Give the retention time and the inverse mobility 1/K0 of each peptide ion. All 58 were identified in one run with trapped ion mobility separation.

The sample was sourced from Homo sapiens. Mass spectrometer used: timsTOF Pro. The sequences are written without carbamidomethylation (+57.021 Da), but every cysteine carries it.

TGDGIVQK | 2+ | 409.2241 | 14.3 min | 0.762
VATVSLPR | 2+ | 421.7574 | 36.7 min | 0.789
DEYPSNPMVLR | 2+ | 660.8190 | 52.6 min | 0.944
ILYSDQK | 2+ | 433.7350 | 21.6 min | 0.809
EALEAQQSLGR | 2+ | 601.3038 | 46.7 min | 0.921
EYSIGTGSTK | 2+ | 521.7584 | 24.6 min | 0.863
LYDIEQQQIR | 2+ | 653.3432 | 44.7 min | 0.941
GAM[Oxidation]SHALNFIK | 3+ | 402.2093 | 34.7 min | 0.774
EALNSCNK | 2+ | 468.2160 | 0.2 min | 0.797
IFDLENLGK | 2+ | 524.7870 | 65.4 min | 0.848
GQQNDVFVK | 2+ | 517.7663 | 26.7 min | 0.853
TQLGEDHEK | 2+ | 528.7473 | 0.2 min | 0.859
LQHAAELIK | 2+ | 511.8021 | 25.5 min | 0.877
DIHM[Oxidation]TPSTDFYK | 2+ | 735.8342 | 38.4 min | 1.003
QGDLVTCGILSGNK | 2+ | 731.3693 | 53.4 min | 0.994
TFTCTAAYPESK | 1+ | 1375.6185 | 34.2 min | 1.024
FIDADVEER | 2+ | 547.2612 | 38.6 min | 0.912
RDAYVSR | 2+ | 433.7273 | 0.7 min | 0.801
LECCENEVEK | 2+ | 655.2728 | 21.9 min | 0.946
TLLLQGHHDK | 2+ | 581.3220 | 16.9 min | 0.919
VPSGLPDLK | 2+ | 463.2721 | 46.1 min | 0.821
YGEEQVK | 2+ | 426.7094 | 14.7 min | 0.809
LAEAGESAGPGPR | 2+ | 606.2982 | 23.7 min | 0.903
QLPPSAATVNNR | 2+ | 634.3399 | 34.1 min | 0.928
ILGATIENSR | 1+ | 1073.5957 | 35.9 min | 1.350
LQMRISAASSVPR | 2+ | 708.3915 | 42.1 min | 1.021
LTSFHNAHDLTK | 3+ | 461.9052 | 24.3 min | 0.785
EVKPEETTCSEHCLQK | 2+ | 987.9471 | 21.6 min | 1.158
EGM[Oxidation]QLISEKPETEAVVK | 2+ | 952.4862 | 41.6 min | 1.161
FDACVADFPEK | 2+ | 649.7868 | 53.0 min | 0.936
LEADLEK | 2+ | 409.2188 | 25.6 min | 0.791
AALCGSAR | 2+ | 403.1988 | 6.4 min | 0.767
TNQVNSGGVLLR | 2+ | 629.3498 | 36.9 min | 0.943
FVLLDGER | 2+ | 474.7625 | 51.6 min | 0.887
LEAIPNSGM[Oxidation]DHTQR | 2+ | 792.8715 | 25.7 min | 1.033
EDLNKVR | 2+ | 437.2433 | 13.0 min | 0.807
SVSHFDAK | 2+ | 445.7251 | 6.1 min | 0.801
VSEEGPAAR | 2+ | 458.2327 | 13.6 min | 0.787
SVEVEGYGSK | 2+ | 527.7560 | 27.1 min | 0.847
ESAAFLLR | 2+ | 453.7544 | 48.9 min | 0.814
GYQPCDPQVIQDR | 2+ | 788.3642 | 39.8 min | 1.016
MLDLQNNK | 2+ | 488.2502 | 30.4 min | 0.836
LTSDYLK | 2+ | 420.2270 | 30.7 min | 0.796
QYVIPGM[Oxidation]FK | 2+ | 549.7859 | 48.4 min | 0.884
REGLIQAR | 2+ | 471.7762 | 16.6 min | 0.829
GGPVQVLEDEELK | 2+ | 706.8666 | 59.1 min | 0.983
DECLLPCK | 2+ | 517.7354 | 39.7 min | 0.844
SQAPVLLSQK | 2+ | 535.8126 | 35.1 min | 0.889
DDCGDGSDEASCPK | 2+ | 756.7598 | 17.1 min | 1.001
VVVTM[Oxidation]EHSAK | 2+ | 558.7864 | 8.5 min | 0.902
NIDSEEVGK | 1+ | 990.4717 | 20.3 min | 1.107
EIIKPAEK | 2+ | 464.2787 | 15.6 min | 0.859
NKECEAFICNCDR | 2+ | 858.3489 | 29.0 min | 1.048
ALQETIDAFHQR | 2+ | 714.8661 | 42.9 min | 1.039
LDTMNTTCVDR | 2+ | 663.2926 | 32.5 min | 0.964
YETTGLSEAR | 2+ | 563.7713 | 27.3 min | 0.888
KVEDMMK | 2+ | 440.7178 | 16.5 min | 0.799
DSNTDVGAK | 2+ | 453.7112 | 0.3 min | 0.764